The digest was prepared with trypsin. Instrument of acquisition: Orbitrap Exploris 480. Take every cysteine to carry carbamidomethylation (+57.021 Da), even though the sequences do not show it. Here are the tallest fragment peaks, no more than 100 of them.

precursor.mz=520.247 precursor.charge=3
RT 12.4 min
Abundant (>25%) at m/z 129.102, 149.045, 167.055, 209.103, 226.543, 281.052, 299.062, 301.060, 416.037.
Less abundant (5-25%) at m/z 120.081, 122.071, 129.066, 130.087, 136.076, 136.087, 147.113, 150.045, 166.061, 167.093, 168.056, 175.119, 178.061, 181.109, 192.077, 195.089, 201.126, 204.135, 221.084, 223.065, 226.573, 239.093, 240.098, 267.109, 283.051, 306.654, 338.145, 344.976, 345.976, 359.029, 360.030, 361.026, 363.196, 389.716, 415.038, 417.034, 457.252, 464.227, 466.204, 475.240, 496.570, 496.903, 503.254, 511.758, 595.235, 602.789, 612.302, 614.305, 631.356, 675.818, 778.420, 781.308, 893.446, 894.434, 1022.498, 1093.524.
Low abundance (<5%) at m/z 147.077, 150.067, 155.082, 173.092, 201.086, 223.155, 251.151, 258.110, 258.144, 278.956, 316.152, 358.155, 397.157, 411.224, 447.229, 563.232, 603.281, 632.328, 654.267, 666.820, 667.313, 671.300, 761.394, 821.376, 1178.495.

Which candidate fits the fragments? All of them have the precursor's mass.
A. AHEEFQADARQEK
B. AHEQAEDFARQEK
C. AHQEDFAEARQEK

Answer: B, AHEQAEDFARQEK.

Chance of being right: 99%
Assignments:
imm F 120.081
y1-H2O 129.102
y1-NH3 130.087
y1 147.113
a2 181.109
b2 209.103
y2-H2O 258.144
b3 338.145
y6²⁺ 389.716
y7²⁺ 447.229
b4 466.204
y12³⁺ 496.570
y12³⁺+i 496.903
y8²⁺ 511.758
y10-NH3²⁺ 602.789
y5 631.356
y11-H2O²⁺ 666.820
y11-NH3²⁺ 667.313
y11²⁺ 675.818
y6-NH3 761.394
y6 778.420
b7 781.308
y7 893.446
y8 1022.498
y9 1093.524